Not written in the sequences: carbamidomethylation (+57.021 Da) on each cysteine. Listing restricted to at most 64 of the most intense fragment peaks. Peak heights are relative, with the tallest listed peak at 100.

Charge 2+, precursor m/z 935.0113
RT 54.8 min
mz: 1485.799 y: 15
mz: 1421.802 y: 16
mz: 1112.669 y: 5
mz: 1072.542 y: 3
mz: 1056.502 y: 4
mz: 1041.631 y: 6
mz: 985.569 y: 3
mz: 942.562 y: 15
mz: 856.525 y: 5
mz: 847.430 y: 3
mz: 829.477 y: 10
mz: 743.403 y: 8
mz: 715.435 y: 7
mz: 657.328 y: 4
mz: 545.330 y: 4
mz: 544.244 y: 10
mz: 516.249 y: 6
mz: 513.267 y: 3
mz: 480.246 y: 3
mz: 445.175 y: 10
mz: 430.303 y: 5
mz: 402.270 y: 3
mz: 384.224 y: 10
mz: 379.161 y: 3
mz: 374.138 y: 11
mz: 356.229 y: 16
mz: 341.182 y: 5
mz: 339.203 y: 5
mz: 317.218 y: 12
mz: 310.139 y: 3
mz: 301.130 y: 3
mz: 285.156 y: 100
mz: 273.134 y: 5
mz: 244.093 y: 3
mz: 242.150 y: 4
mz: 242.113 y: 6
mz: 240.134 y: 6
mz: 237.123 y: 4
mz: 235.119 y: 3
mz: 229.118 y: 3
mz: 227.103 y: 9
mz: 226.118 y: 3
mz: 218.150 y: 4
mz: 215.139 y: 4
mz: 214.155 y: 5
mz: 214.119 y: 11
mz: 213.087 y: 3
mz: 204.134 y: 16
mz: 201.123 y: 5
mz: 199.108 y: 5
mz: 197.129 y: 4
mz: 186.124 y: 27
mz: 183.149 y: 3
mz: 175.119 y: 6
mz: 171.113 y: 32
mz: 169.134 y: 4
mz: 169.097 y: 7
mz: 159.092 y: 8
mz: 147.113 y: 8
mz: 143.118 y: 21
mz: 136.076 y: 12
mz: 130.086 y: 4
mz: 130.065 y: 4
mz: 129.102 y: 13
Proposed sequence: AVNVPEM(+15.99)AVLNGLDILGK (0.99)
Modified residues: oxidation on M7 | Formula: C82H141N21O26S | Theoretical neutral mass: 1868.0077 Da | Bond coverage: 13 of 17 | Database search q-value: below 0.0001 | Protein: Membrane protein (VSAL_I0728, B6EGY6) | Species: Aliivibrio salmonicida | Measured neutral mass: 1868.008 Da | Residues whose order the peaks leave open: A1-V2, P5-M7, G12-L13
Fragment ions: 147.113 [y1], 204.134 [y2], 317.218 [y3], 430.303 [y4], 545.330 [y5], 715.435 [y7], 829.477 [y8], 942.562 [y9], 1041.631 [y10], 1112.669 [y11], 1485.799 [y14], 743.403 [y14²⁺], 171.113 [b2], 285.156 [b3], 384.224 [b4], 129.102 [y1-H2O], 130.086 [y1-NH3], 186.124 [y2-H2O], 1421.802 [y14-CH4SO], 143.118 [a2], 356.229 [a4], 169.134 [int(VP-CO)], 197.129 [int(VP)], 199.108 [int(PE-CO)], 201.123 [int(LD-CO)], 214.119 [int(VN)], 227.103 [int(PE)], 229.118 [int(LD)], 374.138 [int(PEM(+15.99))], 445.175 [int(PEM(+15.99)A)], 544.244 [int(PEM(+15.99)AV)], 657.328 [int(PEM(+15.99)AVL)]

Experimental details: Source organism: Aliivibrio salmonicida LFI1238. Conditions of this sample: strain: LFI1238; medium: minimal medium with 1% beta-chitin as sole carbon source; time: mid-exponential phase. enzyme=trypsin. Spectra from Q Exactive, fragmentation method HCD.